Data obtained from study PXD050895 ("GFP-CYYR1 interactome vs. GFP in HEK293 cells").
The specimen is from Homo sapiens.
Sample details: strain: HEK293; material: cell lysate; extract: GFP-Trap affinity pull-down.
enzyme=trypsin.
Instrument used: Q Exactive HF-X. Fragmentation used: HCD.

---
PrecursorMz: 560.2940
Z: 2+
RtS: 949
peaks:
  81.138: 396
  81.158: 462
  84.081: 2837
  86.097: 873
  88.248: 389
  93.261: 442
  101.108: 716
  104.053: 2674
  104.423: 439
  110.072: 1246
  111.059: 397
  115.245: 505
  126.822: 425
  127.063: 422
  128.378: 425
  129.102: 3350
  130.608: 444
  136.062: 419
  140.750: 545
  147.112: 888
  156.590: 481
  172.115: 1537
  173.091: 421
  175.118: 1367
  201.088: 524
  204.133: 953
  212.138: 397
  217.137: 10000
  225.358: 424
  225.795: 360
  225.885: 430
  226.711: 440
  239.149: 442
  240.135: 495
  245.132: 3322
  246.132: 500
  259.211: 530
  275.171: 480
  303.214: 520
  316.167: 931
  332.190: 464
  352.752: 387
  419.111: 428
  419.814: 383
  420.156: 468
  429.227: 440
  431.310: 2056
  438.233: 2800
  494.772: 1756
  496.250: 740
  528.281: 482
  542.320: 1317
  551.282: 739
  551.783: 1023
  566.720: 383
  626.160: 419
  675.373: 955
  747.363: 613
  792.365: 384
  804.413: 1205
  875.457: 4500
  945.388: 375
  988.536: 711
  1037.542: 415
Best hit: MLAEEDKRK
Certainty: 99%
Could also be: none in contention
Mods: none
Molecular formula: C46H82N14O16S
Matched intensity: 65%
Bonds covered: 7 of 8
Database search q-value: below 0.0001
Protein match: Golgin subfamily A member 4 (GOLGA4, Q13439)
Position in protein: 1162-1170
Protein's organism: Homo sapiens
Peak assignments: {"y1": 147.112, "y2": 303.214, "y3": 431.310, "y5": 675.373, "y6": 804.413, "y7": 875.457, "y7^2": 438.233, "y8": 988.536, "y8^2": 494.772, "b2": 245.132, "b3": 316.167, "y1-H2O": 129.102, "y7-H2O^2": 429.227, "a2": 217.137, "prec-H2O^2": 551.282, "prec-NH3^2": 551.783, "int(AE-CO)": 173.091, "int(AE)": 201.088, "immonium K-NH3": 84.081, "immonium L/I": 86.097, "immonium K": 101.108, "immonium M": 104.053}